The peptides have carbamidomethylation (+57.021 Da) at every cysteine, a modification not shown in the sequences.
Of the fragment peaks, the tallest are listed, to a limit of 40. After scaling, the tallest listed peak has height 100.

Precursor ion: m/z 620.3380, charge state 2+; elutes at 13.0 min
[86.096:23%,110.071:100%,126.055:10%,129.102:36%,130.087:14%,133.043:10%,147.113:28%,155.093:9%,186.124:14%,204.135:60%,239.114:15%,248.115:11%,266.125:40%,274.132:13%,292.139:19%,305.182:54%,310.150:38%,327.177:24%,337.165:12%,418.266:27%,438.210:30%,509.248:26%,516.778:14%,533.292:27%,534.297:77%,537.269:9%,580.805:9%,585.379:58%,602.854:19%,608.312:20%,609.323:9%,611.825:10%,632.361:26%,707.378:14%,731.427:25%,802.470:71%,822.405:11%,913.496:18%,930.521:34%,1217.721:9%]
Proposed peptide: ATHQAVVDITGK
Match confidence: almost certain
Next best: n/a
Modified residues: none | Molecular formula: C53H90N16O18 | Explained intensity: 81% | Cleavages seen: 10 of 11 | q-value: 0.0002
Assignments:
[86.096:23% <imm. L/I>,110.071:100% <imm. H>,126.055:10% <none>,129.102:36% <y1-18>,130.087:14% <y1-17>,133.043:10% <none>,147.113:28% <y1>,155.093:9% <none>,186.124:14% <y2-18>,204.135:60% <y2>,239.114:15% <internal TH>,248.115:11% <none>,266.125:40% <internal HQ>,274.132:13% <none>,292.139:19% <b3-18>,305.182:54% <y3>,310.150:38% <b3>,327.177:24% <none>,337.165:12% <internal HQA>,418.266:27% <y4>,438.210:30% <b4>,509.248:26% <b5>,516.778:14% <none>,533.292:27% <y5>,534.297:77% <y10^2+>,537.269:9% <none>,580.805:9% <none>,585.379:58% <none>,602.854:19% <none>,608.312:20% <b6>,609.323:9% <none>,611.825:10% <precursor-17^2+>,632.361:26% <y6>,707.378:14% <b7>,731.427:25% <y7>,802.470:71% <y8>,822.405:11% <b8>,913.496:18% <y9-17>,930.521:34% <y9>,1217.721:9% <none>]

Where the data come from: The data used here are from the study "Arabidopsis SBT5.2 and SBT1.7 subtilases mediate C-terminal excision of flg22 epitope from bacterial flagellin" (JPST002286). Apoplastic fluid or o-chlorophenol-extracted culture medium proteins (or gel pieces) reduced with TCEP, alkylated, Lys-C/trypsin digested, C18 desalted; flagellin digests extracted without trypsin. Nano-LC C18, Q Exactive DDA, HCD top10. The sample: organism: Arabidopsis thaliana; strain: Columbia; material: native 2D gel piece of submerged culture medium; genotype: wild type; medium: B5 liquid medium with 1% sucrose; extract: in-gel Lys-C/trypsin digest. Enzymatic digestion was performed using trypsin. The fragmentation method was HCD, and the measurements were made on Q Exactive.